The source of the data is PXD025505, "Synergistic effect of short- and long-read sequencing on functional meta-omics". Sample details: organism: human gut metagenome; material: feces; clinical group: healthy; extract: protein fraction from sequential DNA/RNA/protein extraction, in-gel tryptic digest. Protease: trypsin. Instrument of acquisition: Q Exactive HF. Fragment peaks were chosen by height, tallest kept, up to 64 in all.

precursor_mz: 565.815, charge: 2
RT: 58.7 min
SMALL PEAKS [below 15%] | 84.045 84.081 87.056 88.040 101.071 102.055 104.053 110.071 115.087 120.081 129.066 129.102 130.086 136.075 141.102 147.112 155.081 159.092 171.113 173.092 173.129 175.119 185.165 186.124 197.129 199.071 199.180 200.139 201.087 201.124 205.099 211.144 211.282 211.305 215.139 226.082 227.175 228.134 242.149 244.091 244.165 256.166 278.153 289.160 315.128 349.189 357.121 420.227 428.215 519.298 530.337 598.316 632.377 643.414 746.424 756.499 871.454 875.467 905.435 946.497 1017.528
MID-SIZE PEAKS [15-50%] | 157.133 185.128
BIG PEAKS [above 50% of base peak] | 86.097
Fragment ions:
* 86.097 = imm L/I
* 157.133 = a2
* 185.128 = b2
* 946.497 = y9
* 129.102 = y1-H2O
* 147.112 = y1
* 420.227 = y4
* 746.424 = y7
* 519.298 = y5
* 84.045 = imm E-H2O
* 84.081 = imm K-NH3
* 173.092 = AE-CO internal
* 102.055 = imm E
* 349.189 = y3
* 244.091 = EN internal
* 875.467 = y8
* 104.053 = imm M
* 130.086 = y1-NH3
* 278.153 = y2
* 201.087 = AE internal
* 1017.528 = y10
* 428.215 = AENL internal
* 228.134 = NL internal
* 242.149 = VAA internal
* 256.166 = b3
* 632.377 = y6
* 226.082 = EN-H2O internal
* 315.128 = AEN internal
* 200.139 = NL-CO internal
* 171.113 = VA internal
* 87.056 = imm N
Best hit: LAAENLVAAMK
ID confidence: 0.99
Modifications: none; Calculated monoisotopic mass: 1129.6165 Da; Explained intensity: 72%; Bond coverage: 10 of 10; Precursor neutral mass: 1129.615 Da